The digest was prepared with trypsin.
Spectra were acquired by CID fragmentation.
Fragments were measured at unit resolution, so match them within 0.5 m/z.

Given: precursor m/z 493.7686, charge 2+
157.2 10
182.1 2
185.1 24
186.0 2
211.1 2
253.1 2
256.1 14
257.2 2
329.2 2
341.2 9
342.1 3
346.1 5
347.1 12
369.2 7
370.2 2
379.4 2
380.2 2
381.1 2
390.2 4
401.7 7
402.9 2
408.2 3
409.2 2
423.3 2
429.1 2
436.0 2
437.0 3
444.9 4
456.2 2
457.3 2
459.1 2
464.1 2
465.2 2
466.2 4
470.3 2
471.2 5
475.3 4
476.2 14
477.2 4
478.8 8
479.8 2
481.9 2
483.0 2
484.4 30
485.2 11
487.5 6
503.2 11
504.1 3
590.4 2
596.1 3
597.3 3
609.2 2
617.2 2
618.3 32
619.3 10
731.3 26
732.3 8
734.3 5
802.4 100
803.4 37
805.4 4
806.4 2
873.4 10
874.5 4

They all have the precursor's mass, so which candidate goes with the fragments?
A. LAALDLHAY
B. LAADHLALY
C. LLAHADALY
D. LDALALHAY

Choose A, LAALDLHAY. For the b and y ions, the match counts are 18 for A, 12 for B, 7 for C and 12 for D.

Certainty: confident, 99%
Assigned peaks: 802.4 y7, 803.4 y7 iso1, 618.3 y5, 484.4 p-H2O++, 731.3 y6, 185.1 b2, 256.1 b3, 503.2 y4, 157.2 a2, 619.3 y5 iso1, 873.4 y8, 341.2 a4, 732.3 y6 iso1, 401.7 y7++, 369.2 b4, 734.3 b7, 805.4 b8, 390.2 y3, 466.2 b5-H2O, 874.5 y8 iso1, 504.1 y4 iso1, 597.3 b6, 253.1 y2, 806.4 b8 iso1, 182.1 y1, 370.2 b4 iso1